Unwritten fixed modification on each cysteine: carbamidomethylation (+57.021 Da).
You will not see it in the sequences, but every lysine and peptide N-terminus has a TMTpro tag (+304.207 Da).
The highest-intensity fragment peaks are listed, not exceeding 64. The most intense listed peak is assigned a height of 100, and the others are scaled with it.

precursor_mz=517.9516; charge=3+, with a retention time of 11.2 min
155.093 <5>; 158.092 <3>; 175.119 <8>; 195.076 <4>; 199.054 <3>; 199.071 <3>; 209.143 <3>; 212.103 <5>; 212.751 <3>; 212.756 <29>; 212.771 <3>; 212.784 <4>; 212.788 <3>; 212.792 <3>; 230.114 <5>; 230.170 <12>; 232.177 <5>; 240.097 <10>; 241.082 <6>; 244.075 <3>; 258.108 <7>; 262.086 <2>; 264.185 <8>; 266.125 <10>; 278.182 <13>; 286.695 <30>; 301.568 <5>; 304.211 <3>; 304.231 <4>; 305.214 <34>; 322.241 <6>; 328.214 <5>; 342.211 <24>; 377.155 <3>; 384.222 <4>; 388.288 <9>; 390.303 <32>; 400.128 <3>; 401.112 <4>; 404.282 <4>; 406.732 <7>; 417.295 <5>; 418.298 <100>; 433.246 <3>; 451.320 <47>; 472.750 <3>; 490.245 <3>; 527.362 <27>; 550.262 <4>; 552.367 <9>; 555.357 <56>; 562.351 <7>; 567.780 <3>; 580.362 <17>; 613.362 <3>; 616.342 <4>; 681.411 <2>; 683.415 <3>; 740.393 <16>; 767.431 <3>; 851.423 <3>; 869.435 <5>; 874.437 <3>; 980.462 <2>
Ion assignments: y1 451.320 | y2 580.362 | y3 740.393 | y4 869.435 | y6²⁺ 567.780 | b1 418.298 | b2 555.357 | b2²⁺ 278.182 | b3 683.415 | b3²⁺ 342.211 | b4²⁺ 406.732 | y2-H2O 562.351 | y4-H2O 851.423 | y5-NH3 980.462 | y5-H2O²⁺ 490.245 | a1 390.303 | a2 527.362 | int QE-CO 230.114 | int QE-H2O 240.097 | int QE 258.108 | int HQ 266.125 | tag ion 305.214
What it could be:
1. LHQECEK - 99%
PTMs: only the fixed ones | Formula: C54[13C]14H112N14[15N]4O20S | Monoisotopic mass: 1550.8372 Da | Mass error: -2.7 ppm | Share of listed intensity explained: 65% | Measured neutral mass: 1550.833 Da | Order not fixed by the main ion series: none

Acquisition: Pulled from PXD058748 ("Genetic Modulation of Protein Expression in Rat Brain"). Source organism: Rattus norvegicus. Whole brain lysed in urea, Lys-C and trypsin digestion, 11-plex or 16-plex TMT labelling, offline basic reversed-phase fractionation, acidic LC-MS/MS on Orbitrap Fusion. The sample: material: whole brain. Protease for the digest: trypsin. Acquisition details: instrument Orbitrap Fusion, fragmentation HCD.